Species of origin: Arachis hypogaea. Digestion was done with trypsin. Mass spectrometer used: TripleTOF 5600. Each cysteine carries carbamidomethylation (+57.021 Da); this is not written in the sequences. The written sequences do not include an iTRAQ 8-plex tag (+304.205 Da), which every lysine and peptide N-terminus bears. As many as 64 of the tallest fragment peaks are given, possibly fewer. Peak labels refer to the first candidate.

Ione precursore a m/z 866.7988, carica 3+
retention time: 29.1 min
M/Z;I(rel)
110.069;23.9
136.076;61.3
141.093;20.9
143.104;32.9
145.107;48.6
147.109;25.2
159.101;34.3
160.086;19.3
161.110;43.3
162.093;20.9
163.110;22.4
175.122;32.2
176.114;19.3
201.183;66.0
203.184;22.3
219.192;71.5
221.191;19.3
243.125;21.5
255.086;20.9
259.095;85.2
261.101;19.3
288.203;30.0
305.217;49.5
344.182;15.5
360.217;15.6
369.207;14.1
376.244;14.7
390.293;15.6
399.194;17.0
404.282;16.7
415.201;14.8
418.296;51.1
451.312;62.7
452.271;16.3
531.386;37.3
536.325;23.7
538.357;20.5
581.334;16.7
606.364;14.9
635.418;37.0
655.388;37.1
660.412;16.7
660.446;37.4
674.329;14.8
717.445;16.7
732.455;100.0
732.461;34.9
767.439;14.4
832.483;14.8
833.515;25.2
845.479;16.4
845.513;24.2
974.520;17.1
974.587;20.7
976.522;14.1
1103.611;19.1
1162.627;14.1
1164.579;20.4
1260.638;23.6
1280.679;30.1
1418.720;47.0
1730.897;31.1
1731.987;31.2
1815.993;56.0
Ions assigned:
451.312 → y1
538.357 → y2
635.418 → y3
732.455 → y4
833.515 → y5
418.296 → b1
531.386 → b2
660.412 → b3
717.445 → b4
845.513 → b5
1103.611 → b7
1418.720 → b10
136.076 → imm Y
305.217 → tag ion
Call: LLEGQEEEDAYALTPPSK - 0.99
Molecular formula: C101[13C]14H184N26[15N]2O39
Calculated monoisotopic mass: 2597.3686 Da
Precursor mass error: +2.3 ppm
Matched intensity: 30%
Bond coverage: 12 of 17
From protein: Uncharacterized protein (Ahy_B03g063158, A0A444ZWI3)
Position in protein: 94-111